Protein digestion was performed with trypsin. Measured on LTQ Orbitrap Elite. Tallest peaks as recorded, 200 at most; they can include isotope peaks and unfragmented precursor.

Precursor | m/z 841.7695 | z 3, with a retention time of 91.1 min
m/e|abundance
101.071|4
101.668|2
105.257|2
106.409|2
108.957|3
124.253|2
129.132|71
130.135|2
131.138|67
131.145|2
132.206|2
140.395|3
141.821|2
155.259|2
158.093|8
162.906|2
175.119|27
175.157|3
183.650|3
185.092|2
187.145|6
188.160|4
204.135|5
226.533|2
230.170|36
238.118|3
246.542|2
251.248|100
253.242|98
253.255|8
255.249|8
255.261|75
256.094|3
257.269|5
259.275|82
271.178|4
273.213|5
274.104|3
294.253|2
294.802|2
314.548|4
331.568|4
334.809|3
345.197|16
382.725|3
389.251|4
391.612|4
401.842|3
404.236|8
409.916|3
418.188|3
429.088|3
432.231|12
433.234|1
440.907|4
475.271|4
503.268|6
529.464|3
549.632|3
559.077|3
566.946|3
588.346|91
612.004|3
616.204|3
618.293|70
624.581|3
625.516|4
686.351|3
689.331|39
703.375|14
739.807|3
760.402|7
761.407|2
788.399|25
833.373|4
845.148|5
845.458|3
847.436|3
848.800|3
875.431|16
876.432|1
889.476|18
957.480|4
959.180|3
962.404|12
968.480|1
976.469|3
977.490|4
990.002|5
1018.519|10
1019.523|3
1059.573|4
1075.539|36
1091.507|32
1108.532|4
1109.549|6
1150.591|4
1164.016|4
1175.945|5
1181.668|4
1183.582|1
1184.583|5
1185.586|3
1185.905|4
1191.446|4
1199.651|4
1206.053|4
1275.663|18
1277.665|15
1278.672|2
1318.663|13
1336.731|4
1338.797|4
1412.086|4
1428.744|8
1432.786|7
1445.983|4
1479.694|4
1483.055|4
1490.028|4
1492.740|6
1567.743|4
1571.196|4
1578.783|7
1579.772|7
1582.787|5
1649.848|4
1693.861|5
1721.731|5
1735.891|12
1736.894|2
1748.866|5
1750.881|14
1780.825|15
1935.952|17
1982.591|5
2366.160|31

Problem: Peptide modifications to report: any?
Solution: Yes, the peptide carries a TMT 6/10/11-plex tag on the N-terminus and a TMT 6/10/11-plex tag on K10.

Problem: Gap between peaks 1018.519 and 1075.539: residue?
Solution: gap=57.020; residue=glycine (G); residue mass=57.021

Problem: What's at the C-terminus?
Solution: R, arginine.

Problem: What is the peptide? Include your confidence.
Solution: [TMT6plex]-DSADAVSTDK[TMT6plex]GESVDAQTLR
Posterior probability: 99%

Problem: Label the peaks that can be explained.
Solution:
- y1, 175.119
- y3, 389.251
- y5, 588.346
- y6, 703.375
- y8, 889.476
- y9, 1018.519
- y10, 1075.539
- y11, 1432.786
- y14, 1735.891
- b1, 345.197
- b2, 432.231
- b3, 503.268
- b4, 618.293
- b5, 689.331
- b6, 788.399
- b7, 875.431
- b9, 1091.507
- b15, 1935.952
- b15++, 968.480
- y1-NH3, 158.093
- y2-NH3, 271.178
- y6-NH3, 686.351
- b18-H2O++, 1109.549
- a2, 404.236
- a3, 475.271
- a6, 760.402
- a7, 847.436
- int(SAD-H2O), 256.094
- int(SAD), 274.104
- imm Q, 101.071
- intact tag, 230.170
- tag reporter, 129.132
- tag reporter, 130.135
- tag reporter, 131.138
- tag reporter, 131.145
- b2 isotope, 433.234
- a6 isotope, 761.407
- b7 isotope, 876.432
- y9 isotope, 1019.523
- y14 isotope, 1736.894